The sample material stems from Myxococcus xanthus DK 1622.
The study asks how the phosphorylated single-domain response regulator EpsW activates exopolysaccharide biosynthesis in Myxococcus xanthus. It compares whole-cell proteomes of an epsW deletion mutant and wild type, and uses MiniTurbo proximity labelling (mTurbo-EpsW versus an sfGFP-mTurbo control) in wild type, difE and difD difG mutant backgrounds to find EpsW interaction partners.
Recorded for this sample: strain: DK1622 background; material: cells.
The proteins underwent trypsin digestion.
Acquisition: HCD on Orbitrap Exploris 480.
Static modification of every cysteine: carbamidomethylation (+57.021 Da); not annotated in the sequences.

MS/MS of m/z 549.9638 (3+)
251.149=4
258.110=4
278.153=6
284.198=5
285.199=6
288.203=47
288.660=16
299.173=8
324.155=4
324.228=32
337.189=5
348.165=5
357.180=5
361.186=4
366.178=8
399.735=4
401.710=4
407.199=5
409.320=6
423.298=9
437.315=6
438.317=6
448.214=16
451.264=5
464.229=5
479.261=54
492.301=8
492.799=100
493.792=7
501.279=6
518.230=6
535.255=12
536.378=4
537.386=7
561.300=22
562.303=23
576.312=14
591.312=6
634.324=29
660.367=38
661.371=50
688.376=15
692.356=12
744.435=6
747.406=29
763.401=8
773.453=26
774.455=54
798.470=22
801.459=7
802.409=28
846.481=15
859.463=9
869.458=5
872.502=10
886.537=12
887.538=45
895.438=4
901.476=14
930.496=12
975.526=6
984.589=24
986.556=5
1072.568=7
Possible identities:
1. HLDLPPEVLVQEMK: 99%
Modified residues: none
Elemental formula: C74H122N18O22S
Theoretical neutral mass: 1646.8702 Da
Precursor mass error: -0.4 ppm
Cleavages seen: 11 of 13
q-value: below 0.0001
Taxon: Myxococcus xanthus
Neutral mass: 1646.870 Da
Residues the ladder does not order: H1-L2, M13-K14
Ions assigned: b2 at 251.149 | y2 at 278.153 | b5^2 at 288.660 | internal-PPE at 324.155 | b6^2 at 337.189 | b3-H2O at 348.165 | b3 at 366.178 | b7^2 at 401.710 | y3 at 407.199 | a4 at 451.264 | b4 at 479.261 | y4-NH3 at 518.230 | y4 at 535.255 | b5 at 576.312 | y5 at 634.324 | y6 at 747.406 | b7 at 802.409 | y7 at 846.481 | b8 at 901.476 | y8 at 975.526 | y9 at 1072.568
Likely also present: IPLIVLSADR, 2+, precursor 548.84. Ions: b3 at 324.228 | b4 at 437.315 | y4 at 448.214 | b5 at 536.378 | y5 at 561.300 | y6 at 660.367 | y7 at 773.453 | y8 at 886.537